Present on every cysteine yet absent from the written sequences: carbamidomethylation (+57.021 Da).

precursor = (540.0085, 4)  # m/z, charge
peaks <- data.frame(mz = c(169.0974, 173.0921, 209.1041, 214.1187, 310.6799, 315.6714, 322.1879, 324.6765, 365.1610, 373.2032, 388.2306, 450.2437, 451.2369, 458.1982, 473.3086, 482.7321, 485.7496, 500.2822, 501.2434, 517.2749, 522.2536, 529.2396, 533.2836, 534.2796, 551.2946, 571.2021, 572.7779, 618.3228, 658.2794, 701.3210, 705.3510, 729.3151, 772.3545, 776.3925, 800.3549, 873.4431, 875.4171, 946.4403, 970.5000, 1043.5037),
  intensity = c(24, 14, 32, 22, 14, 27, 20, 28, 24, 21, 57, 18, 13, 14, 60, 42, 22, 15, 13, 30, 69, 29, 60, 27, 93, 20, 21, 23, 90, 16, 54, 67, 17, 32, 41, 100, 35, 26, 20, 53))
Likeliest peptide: none found
Neutral mass: 2156.005 Da

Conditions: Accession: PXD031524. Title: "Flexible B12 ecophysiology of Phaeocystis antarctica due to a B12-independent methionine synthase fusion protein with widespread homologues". Material from Phaeocystis antarctica was analysed. Cleaved with trypsin. For these measurements the instrument was Q Exactive.